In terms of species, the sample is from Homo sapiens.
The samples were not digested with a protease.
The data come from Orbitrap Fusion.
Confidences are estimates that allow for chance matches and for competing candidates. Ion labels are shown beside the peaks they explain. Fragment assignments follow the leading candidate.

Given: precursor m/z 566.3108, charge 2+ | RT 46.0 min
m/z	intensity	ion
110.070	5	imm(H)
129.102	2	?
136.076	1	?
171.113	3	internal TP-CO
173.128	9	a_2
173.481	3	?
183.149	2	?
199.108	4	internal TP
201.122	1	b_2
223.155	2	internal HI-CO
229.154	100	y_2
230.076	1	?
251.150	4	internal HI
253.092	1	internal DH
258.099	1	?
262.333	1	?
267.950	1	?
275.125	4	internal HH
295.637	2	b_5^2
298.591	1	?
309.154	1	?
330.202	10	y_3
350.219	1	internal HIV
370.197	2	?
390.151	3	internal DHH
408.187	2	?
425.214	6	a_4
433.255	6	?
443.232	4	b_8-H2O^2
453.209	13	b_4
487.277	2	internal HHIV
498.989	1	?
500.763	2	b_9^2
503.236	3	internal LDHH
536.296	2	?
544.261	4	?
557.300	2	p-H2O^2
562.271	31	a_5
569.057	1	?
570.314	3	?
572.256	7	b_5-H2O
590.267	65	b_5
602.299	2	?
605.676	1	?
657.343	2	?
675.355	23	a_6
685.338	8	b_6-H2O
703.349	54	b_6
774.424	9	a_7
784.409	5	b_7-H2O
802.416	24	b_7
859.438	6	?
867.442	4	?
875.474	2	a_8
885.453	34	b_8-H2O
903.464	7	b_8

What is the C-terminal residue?
L/I (leucine or isoleucine).

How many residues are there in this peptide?
It has 10 residues.

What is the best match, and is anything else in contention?
SLDHHIVTPL
Assignment confidence: very strong, 99%

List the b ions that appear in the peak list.
b2, b4, b5, b6, b7, b8 and b9.

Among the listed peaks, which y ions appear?
y2 and y3.

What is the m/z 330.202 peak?
The signal at m/z 330.202 corresponds to y_3, namely the last 3 residues (TPL), charge 1+.

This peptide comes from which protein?
Inter-alpha-trypsin inhibitor heavy chain H2 (ITIH2, P19823), residues 616 to 625.